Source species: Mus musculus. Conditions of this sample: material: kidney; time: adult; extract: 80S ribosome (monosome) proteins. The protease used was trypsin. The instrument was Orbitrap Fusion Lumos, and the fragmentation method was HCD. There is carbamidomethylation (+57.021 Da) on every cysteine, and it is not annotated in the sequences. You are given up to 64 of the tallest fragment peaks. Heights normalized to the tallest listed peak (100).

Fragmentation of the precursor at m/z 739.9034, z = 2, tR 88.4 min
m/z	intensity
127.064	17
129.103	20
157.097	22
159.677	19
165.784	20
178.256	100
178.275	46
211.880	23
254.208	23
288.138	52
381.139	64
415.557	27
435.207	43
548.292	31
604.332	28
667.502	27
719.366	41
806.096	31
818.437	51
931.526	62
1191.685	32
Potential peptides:
1. [Carbamyl]-IMFLLVDKETAR (0.80)
2. none of these (0.20)
Marked peaks:
y5: 604.332
y6: 719.366
y7: 818.437
y8: 931.526
y10: 1191.685
b1: 157.097
b2: 288.138
b3: 435.207
b4: 548.292
a1: 129.103